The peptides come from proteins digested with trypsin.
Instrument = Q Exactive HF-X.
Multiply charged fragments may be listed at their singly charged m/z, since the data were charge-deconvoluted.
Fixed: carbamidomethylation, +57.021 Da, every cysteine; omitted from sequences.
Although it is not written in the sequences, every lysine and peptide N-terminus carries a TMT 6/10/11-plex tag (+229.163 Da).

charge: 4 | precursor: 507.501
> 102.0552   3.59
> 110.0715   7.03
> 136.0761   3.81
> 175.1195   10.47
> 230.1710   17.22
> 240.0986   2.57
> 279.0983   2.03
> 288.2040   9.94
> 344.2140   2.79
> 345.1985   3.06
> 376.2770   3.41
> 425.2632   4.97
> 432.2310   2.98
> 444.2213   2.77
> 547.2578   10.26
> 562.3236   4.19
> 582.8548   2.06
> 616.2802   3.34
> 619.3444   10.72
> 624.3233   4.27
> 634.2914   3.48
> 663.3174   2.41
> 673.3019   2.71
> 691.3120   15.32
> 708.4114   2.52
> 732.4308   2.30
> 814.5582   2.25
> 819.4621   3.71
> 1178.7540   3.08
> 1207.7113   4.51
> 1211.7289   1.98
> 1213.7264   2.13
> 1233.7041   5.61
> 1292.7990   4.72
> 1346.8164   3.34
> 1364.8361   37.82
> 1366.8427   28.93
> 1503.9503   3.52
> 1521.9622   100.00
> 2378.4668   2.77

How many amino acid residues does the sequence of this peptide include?
16 residues.

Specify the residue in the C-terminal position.
That is arginine (R).

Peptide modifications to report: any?
Yes, the peptide is modified: oxidation on M9.

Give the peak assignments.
{"175.1195": "y1", "288.2040": "y2", "425.2632": "y3", "562.3236": "y4", "619.3444": "y5", "732.4308": "y6", "819.4621": "y7", "345.1985": "b1", "432.2310": "b2", "547.2578": "b3", "634.2914": "b4", "691.3120": "b5", "616.2802": "b4-H2O", "673.3019": "b5-H2O", "663.3174": "a5", "102.0552": "Imm-E", "110.0715": "Imm-H", "230.1710": "whole tag"}

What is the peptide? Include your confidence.
1) DSDSGLEQM(ox)SIGHHIR | 99%